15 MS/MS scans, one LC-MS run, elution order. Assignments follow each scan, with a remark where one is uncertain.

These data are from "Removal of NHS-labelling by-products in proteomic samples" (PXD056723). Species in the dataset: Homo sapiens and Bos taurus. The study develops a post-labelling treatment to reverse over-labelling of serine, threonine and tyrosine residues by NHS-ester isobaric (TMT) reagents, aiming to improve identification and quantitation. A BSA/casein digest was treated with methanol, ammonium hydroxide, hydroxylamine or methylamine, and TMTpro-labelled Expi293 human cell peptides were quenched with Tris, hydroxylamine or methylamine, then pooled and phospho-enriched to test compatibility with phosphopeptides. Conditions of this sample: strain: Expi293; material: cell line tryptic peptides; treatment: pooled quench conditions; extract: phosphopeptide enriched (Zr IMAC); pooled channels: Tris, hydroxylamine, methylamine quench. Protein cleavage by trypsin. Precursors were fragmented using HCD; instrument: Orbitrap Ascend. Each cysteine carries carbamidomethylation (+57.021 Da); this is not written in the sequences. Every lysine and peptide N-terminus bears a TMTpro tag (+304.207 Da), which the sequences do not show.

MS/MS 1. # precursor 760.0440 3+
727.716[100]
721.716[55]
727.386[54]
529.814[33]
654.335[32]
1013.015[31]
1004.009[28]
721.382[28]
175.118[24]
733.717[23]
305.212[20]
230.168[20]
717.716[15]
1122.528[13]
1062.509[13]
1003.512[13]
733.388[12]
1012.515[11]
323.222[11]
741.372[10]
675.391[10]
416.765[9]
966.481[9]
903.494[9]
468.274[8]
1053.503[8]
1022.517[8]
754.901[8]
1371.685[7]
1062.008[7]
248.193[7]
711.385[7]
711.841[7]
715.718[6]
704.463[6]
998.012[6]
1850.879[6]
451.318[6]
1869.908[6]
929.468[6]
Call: YADSPGASS(+79.97)PEQPKR [95%]
Theoretical neutral mass: 2277.1288 Da | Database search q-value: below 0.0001 | Organism: Homo sapiens | Measured neutral mass: 2277.110 Da
Interpreted peaks: y1 175.118 | cleaved tag 305.212 | y4++ 416.765 | b1 468.274 | y6++ 529.814 | b3 654.335 | y3 704.463 | y10-H2O++ 711.841 | p-H3PO4+++ 727.386 | p-H3PO4+++ isotope 727.716 | b4 741.372 | b7 966.481 | b14-H3PO4++ 1003.512 | b14-H3PO4++ isotope 1004.009 | b8 1053.503 | b9-H3PO4 1122.528

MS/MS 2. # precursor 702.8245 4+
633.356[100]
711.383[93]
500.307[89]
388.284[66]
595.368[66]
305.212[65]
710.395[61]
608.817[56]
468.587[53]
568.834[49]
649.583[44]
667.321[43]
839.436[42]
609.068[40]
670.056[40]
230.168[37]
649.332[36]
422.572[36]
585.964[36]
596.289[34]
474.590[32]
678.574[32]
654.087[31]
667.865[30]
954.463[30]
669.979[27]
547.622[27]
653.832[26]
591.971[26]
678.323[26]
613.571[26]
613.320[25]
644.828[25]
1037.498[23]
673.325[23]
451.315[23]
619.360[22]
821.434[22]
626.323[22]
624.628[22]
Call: KFDHES(+79.97)SPGT(+79.97)DEDKSG [55%]; KFDHESS(+79.97)PGT(+79.97)DEDKSG [40%]
Measured neutral mass: 2807.269 Da
Interpreted peaks under the best match: cleaved tag 305.212 | b5+++ 422.572 | b3++ 500.307 | b4++ 568.834 | y3 595.368 | y9-H3PO4++ 596.289 | b5++ 633.356 | b6-H3PO4++ 667.865 | p-H3PO4++++ 678.323 | p-H3PO4++++ isotope 678.574 | y4 710.395 | b7-H3PO4++ 711.383 | y5-H2O 821.434 | y5 839.436 | y6 954.463 | y7-H3PO4 1037.498

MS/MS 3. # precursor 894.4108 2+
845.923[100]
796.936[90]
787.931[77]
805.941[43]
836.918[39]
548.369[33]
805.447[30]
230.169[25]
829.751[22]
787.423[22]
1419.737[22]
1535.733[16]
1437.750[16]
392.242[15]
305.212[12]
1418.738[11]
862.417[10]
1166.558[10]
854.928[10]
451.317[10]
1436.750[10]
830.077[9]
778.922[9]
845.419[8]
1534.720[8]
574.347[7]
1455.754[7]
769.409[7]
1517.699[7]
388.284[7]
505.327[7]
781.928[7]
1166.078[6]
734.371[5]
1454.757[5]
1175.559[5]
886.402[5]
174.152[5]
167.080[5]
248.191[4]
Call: SLS(+79.97)GSS(+79.97)PCPK [65%]; SLS(+79.97)GS(+79.97)SPCPK [15%]; SLSGS(+79.97)S(+79.97)PCPK [10%]
Organism: Homo sapiens | Measured neutral mass: 1786.807 Da
Interpreted peaks under the best match: cleaved tag 305.212 | b1 392.242 | y1 451.317 | b2 505.327 | y2 548.369 | b3-H3PO4 574.347 | y4 805.447 | p-H3PO4++ 845.419

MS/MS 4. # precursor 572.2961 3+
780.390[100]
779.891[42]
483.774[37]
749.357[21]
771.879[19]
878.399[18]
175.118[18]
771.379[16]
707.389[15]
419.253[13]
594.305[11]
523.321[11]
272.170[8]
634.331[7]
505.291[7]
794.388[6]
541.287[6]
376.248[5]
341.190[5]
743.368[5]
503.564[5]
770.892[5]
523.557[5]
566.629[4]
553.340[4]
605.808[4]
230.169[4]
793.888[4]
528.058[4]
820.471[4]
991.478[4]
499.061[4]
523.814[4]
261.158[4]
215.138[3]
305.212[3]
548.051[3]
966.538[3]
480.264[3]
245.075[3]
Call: ATDSFHTELHPR [55%]
Measured neutral mass: 1713.866 Da
Interpreted peaks: y1 175.118 | y2 272.170 | cleaved tag 305.212 | b1 376.248 | y4-NH3 505.291 | p-NH3+++ 566.629 | y5-NH3 634.331 | b11++ 770.892

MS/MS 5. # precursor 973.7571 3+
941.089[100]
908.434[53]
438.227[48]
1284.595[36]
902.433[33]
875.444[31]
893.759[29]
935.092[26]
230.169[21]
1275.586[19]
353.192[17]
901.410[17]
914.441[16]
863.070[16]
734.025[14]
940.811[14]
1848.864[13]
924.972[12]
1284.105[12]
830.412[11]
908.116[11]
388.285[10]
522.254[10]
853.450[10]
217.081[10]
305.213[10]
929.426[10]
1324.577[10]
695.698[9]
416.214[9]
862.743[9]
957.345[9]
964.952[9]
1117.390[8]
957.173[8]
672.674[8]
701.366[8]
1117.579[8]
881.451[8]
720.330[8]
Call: ERDTS(+79.97)PDKGELVS(+79.97)DEEEDT [55%]
Measured neutral mass: 2918.249 Da
Interpreted peaks: y2-H2O 217.081 | cleaved tag 305.213 | b3++ 353.192 | b5-H3PO4++ 438.227 | b10-H3PO4++ 853.450 | b5-H3PO4 875.444 | b10++ 902.433 | p-H3PO4+++ 941.089 | y14-H3PO4 1848.864

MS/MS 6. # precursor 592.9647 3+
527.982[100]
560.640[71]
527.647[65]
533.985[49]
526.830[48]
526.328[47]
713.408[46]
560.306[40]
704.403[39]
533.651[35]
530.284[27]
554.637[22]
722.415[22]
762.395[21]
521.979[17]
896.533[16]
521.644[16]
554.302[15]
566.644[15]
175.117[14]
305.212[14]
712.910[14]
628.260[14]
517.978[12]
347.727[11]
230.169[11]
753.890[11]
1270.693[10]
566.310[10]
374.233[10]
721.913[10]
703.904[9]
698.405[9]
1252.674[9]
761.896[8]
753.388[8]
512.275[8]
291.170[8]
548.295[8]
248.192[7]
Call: S(+79.97)SS(+79.97)PFLSKR [40%]; SS(+79.97)S(+79.97)PFLSKR [25%]; S(+79.97)S(+79.97)SPFLSKR [20%]
Measured neutral mass: 1775.872 Da
Interpreted peaks under the best match: y1 175.117 | cleaved tag 305.212 | y3++ 347.727 | y6++ 526.328 | y6++ isotope 526.830 | p-H3PO4+++ 560.306 | p-H3PO4+++ isotope 560.640 | b3-H3PO4 628.260

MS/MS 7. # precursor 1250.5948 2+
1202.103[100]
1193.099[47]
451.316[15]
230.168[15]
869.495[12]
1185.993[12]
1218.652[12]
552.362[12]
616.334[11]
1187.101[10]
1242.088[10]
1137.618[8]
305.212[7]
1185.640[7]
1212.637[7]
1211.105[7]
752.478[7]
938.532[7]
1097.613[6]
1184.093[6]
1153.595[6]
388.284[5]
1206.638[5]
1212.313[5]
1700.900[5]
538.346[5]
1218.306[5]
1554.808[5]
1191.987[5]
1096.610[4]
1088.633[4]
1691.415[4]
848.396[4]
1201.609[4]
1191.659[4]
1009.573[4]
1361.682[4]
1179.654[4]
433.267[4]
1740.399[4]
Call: GTNSS(+79.97)DSEELSAGESITK [45%]; GTNS(+79.97)SDSEELSAGESITK [35%]; GT(+79.97)NSSDSEELSAGESITK [5%]
Organism: Homo sapiens | Measured neutral mass: 2499.175 Da
Interpreted peaks under the best match: cleaved tag 305.212 | y1 451.316 | y2 552.362 | y4 752.478 | b6-H3PO4 848.396 | y6 938.532 | y7 1009.573 | y8 1096.610 | y8 isotope 1097.613 | p-H3PO4++ 1201.609 | p-NH3++ 1242.088 | y12 1554.808

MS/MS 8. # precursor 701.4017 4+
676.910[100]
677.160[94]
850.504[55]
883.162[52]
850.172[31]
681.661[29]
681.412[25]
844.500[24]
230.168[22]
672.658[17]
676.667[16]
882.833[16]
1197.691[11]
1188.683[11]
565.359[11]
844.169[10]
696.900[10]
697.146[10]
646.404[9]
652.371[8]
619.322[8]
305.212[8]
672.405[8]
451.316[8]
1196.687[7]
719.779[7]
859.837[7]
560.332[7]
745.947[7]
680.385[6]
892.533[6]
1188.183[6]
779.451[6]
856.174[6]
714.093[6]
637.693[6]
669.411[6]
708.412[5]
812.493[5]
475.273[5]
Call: SSS(+79.97)TKGKLELVDNK [35%]; SS(+79.97)STKGKLELVDNK [35%]; S(+79.97)SSTKGKLELVDNK [20%]; SSST(+79.97)KGKLELVDNK [10%]
Measured neutral mass: 2801.578 Da
Interpreted peaks under the best match: cleaved tag 305.212 | y1 451.316 | y2 565.359 | b9+++ 637.693 | p-H3PO4++++ 676.910 | p-H3PO4++++ isotope 677.160 | y3 680.385 | p-H2O++++ 696.900 | p-NH3++++ 697.146 | b11+++ 708.412 | y11+++ 719.779 | y4 779.451 | y9++ 812.493 | y5 892.533

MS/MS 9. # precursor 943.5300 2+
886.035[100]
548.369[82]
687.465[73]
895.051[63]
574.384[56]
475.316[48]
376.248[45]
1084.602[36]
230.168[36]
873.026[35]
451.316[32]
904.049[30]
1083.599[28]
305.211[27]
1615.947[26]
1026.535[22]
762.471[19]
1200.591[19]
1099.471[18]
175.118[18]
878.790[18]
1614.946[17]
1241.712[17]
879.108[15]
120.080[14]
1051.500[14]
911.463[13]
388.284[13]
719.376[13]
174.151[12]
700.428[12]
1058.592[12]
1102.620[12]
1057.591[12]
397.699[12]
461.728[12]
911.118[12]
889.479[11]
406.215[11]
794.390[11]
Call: AVVLPGGTATS(+79.97)PK [85%]; AVVLPGGT(+79.97)ATSPK [5%]; AVVLPGGTAT(+79.97)SPK [5%]
Theoretical neutral mass: 1885.0571 Da | Measured neutral mass: 1885.045 Da
Interpreted peaks under the best match: cleaved tag 305.211 | b1 376.248 | y1 451.316 | b2 475.316 | y2 548.369 | b3 574.384 | b4 687.465

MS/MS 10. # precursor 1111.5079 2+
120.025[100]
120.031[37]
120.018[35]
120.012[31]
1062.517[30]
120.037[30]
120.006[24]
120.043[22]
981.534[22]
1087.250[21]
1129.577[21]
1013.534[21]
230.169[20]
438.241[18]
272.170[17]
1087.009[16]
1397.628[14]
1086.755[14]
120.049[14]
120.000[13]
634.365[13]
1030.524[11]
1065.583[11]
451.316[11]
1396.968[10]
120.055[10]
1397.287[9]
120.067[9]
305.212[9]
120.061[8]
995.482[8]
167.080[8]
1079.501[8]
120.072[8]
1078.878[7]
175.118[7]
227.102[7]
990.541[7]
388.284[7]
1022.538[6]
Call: M(+15.99)FVSSSGLPPS(+79.97)PVPS(+79.97)PR [90%]
Theoretical neutral mass: 2221.0216 Da | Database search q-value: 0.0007 | Measured neutral mass: 2221.001 Da
Interpreted peaks: y1 175.118 | y2 272.170 | cleaved tag 305.212 | y4-H3PO4 438.241 | y6-H3PO4 634.365 | y9-H3PO4 995.482 | p-H3PO4++ 1062.517 | b8-CH4SO 1065.583 | b8 1129.577

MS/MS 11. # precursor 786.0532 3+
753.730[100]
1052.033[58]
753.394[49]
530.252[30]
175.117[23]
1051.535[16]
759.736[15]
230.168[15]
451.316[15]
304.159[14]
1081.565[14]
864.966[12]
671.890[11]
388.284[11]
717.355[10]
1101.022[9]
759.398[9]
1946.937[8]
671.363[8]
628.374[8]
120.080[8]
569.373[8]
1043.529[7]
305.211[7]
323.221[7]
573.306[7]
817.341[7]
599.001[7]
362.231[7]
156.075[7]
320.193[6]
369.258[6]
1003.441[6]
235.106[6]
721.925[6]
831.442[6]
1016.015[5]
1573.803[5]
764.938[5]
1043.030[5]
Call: KFLEESVSMS(+79.97)PEER [95%]
Theoretical neutral mass: 2355.1679 Da | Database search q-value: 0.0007 | Organism: Homo sapiens | Measured neutral mass: 2355.138 Da
Interpreted peaks: immonium F 120.080 | y1 175.117 | y2 304.159 | cleaved tag 305.211 | b1++ 369.258 | y4 530.252 | b5++ 628.374 | b6++ 671.890 | p-H3PO4+++ 753.394 | p-H3PO4+++ isotope 753.730 | b8++ 764.938 | y7-H3PO4 817.341 | b10-H3PO4++ 864.966 | y9-H3PO4 1003.441

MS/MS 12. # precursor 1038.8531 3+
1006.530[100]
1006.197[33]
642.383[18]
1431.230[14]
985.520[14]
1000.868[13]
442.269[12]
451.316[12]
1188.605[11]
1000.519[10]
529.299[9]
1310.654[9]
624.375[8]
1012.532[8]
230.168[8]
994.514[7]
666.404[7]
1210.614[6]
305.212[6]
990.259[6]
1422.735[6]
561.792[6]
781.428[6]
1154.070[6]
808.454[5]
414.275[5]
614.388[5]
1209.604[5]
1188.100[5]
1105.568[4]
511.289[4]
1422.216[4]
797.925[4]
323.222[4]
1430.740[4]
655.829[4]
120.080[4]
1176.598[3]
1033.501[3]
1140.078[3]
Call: HSLPS(+79.97)GLGLSETQITSHGFDNTK [65%]; HSLPSGLGLS(+79.97)ETQITSHGFDNTK [25%]; HSLPSGLGLSET(+79.97)QITSHGFDNTK [10%]
Organism: Homo sapiens | Measured neutral mass: 3113.537 Da
Interpreted peaks under the best match: immonium F 120.080 | cleaved tag 305.212 | a1 414.275 | b1 442.269 | y1 451.316 | b2-H2O 511.289 | b2 529.299 | y7++ 561.792 | a3 614.388 | b3-H2O 624.375 | b3 642.383 | y9++ 655.829 | y3 666.404 | y4 781.428 | b5-H3PO4 808.454 | y6 985.520 | p-H3PO4+++ 1006.197 | p-H3PO4+++ isotope 1006.530 | y20-H3PO4++ 1188.100 | y20-H3PO4++ isotope 1188.605 | y8 1209.604 | y8 isotope 1210.614 | y9 1310.654

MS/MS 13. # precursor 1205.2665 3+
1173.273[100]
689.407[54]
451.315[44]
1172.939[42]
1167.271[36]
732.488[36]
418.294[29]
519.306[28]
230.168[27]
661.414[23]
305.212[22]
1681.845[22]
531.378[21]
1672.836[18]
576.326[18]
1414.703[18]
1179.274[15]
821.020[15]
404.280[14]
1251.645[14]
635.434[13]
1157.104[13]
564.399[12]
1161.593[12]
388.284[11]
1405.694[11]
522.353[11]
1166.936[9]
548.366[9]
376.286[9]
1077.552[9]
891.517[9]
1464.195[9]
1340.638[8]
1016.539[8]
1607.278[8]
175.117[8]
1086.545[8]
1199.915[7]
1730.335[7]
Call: VDGIPNDS(+79.97)SDSEMEDKTTANLAALK [40%]; VDGIPNDSS(+79.97)DSEMEDKTTANLAALK [20%]; VDGIPNDSSDS(+79.97)EMEDKTTANLAALK [15%]; VDGIPNDSSDSEMEDKTT(+79.97)ANLAALK [5%]
Organism: Homo sapiens | Measured neutral mass: 3612.778 Da
Interpreted peaks under the best match: cleaved tag 305.212 | a1 376.286 | b1 404.280 | y1 451.315 | b2 519.306 | y2 564.399 | b3 576.326 | y3 635.434 | a4 661.414 | b4 689.407

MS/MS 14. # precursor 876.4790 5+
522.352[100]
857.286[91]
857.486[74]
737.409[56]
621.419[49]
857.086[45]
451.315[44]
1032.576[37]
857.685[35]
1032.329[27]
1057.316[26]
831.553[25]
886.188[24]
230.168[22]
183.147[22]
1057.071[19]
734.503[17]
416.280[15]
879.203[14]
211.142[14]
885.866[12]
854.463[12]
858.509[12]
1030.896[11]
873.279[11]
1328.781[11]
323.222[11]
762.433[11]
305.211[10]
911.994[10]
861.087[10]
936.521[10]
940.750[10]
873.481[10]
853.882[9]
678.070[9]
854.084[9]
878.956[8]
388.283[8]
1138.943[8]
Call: VAFDPEQKPLHGVLKTPTSS(+79.97)PASS(+79.97)PLVAK [35%]; VAFDPEQKPLHGVLKT(+79.97)PTSSPASS(+79.97)PLVAK [10%]; VAFDPEQKPLHGVLKTPTS(+79.97)SPASS(+79.97)PLVAK [10%]; VAFDPEQKPLHGVLKTPTSSPAS(+79.97)S(+79.97)PLVAK [10%]
Measured neutral mass: 4377.359 Da
Interpreted peaks under the best match: cleaved tag 305.211 | y5++ 416.280 | y1 451.315 | y2 522.352 | y3 621.419 | y4 734.503 | b4 737.409 | b8++ 762.433 | y5 831.553 | b16-NH3++ 1328.781

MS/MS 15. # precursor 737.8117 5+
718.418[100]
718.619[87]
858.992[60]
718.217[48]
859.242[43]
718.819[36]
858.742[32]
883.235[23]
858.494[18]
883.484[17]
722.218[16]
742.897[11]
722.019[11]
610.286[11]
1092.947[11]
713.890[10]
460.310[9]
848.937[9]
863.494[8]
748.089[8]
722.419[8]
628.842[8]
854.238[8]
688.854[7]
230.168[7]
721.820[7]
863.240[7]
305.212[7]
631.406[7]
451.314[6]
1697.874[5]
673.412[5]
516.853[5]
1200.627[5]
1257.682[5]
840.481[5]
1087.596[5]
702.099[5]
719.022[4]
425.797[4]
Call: KLS(+79.97)LPTDLKPDLDVKDNSFSR [90%]
Theoretical neutral mass: 3684.0646 Da | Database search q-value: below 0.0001 | Organism: Homo sapiens | Measured neutral mass: 3684.022 Da
Interpreted peaks: cleaved tag 305.212 | b2++ 425.797 | b3-H3PO4++ 460.310 | b4-H3PO4++ 516.853 | y5 610.286 | y8++ 628.842 | b7-H3PO4++ 673.412 | b7-NH3++ 713.890 | p-H3PO4^5 718.217 | p-H3PO4^5 isotope 718.418 | p-H3PO4^5 2nd isotope 718.619 | p-H3PO4^5 3rd isotope 718.819 | y10++ 742.897 | y14+++ 748.089 | y12++ 848.937 | b18+++ 1092.947